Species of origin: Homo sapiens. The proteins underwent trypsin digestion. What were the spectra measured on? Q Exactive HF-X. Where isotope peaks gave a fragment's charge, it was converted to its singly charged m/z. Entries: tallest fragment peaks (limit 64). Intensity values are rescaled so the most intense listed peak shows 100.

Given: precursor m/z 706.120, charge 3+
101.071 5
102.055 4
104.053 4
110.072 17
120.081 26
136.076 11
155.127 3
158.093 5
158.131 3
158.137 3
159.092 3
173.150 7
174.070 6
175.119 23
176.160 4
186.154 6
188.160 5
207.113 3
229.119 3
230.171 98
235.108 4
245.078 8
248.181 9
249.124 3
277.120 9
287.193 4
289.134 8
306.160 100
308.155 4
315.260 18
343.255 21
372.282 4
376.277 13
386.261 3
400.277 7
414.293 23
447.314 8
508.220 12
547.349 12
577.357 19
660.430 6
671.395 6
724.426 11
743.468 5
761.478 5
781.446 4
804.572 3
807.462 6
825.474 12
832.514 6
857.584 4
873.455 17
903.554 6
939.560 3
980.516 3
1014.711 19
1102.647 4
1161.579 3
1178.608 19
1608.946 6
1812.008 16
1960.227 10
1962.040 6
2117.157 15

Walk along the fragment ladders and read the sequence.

The precursor at m/z 706.120, charge 3+, has a neutral mass of 2115.338 Da.

From the C-terminus, the y series, with water plus one proton (19.018) as its origin:
y1 376.277: +357.259 = K(+229.16)
y2 447.314: +71.037 = A
y3 804.572: +357.258 = K(+229.16)
y5 1014.711: +210.139 = perhaps L/I + P (order unknown)
How far from the last y ion to MH+? 1101.63 = a gap (residues unknown)

Beginning at a proton (1.007), read the b ions from the N-terminus:
b1 287.193: +286.186 = G with the terminal +229.16
b2 400.277: +113.084 = L/I
b3 547.349: +147.072 = F
b4 660.430: +113.081 = L/I
b5 761.478: +101.048 = T
b6 832.514: +71.036 = A
b7 903.554: +71.040 = A
b9 1102.647: +199.093 = perhaps A + Q (order unknown)

Result: [TMT6plex]-GLFLTAA(199.093 Da)(210.139 Da)K[TMT6plex]AK[TMT6plex], incomplete where a mass is shown. Leu and Ile weigh the same, so both are written L.

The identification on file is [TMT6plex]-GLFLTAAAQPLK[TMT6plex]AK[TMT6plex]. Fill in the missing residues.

The gap of 199.093 is AQ, calculated 199.096.
The gap of 210.139 is PL, calculated 210.137.
Peptide mass: 2115.339 Da (calculated).

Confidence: 0.99
Ion assignments:
  101.071 imm Q
  120.081 imm F
  230.171 intact tag
  287.193 b1
  372.282 a2
  376.277 y1
  400.277 b2
  447.314 y2
  547.349 b3
  660.430 b4
  743.468 b5-H2O
  761.478 b5
  804.572 y3
  832.514 b6
  903.554 b7
  1014.711 y5
  1102.647 b9